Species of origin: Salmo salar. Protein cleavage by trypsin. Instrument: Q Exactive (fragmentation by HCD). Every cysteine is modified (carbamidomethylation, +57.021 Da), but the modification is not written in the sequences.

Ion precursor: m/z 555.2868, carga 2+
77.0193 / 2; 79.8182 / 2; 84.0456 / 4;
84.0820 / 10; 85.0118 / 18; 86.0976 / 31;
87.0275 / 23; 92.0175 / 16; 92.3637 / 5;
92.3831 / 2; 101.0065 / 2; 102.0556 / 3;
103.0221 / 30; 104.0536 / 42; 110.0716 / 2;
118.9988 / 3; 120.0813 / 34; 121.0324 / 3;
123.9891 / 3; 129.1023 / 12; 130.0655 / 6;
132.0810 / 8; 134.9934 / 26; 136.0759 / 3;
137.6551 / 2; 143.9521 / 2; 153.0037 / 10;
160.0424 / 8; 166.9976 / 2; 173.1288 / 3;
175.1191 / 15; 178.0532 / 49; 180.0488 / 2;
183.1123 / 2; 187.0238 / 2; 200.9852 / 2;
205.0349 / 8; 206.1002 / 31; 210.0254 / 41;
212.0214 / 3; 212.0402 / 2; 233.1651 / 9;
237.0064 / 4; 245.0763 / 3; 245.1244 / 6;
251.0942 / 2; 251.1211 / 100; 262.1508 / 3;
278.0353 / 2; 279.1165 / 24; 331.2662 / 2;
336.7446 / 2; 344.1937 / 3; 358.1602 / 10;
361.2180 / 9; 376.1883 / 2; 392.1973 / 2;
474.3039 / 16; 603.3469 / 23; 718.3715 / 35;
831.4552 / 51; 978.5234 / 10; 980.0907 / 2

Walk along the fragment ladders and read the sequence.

The precursor's neutral mass is 1108.559 Da, given m/z 555.2868 and charge 2+.

For the y series, read from the C-terminus and start from water plus a proton (19.018):
y1 175.1191: +156.1013 = R
y2 262.1508: +87.0317 = S
y3 361.2180: +99.0672 = V
y4 474.3039: +113.0859 = L/I
y5 603.3469: +129.0430 = E
y6 718.3715: +115.0246 = D
y7 831.4552: +113.0837 = L/I
y8 978.5234: +147.0682 = F
Gap between the last y ion and the whole peptide (MH+): 131.04 = M

We read the b series from the N-terminus, starting from a proton (1.007):
b2 279.1165: +278.1092 = perhaps D + Y, or F + M (order unknown)
b3 392.1973: +113.0808 = L/I

This spectrum was matched to MFLDEIVSR, which has a computed mass of 1108.559 Da. The steps do not tell L from I, so the letters chosen there are not shown by the ladders.

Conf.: 99%
Interpreted peaks: {"immonium E-H2O": 84.0456, "immonium L/I": 86.0976, "immonium E": 102.0556, "immonium M": 104.0536, "immonium F": 120.0813, "y1": 175.1191, "int. DE": 245.0763, "y2-NH3": 245.1244, "a2": 251.1211, "y2": 262.1508, "b2": 279.1165, "y3-NH3": 344.1937, "int. LDE": 358.1602, "y3": 361.2180, "int. FLD": 376.1883, "b3": 392.1973, "y4": 474.3039, "y5": 603.3469, "y6": 718.3715, "y7": 831.4552, "y8": 978.5234}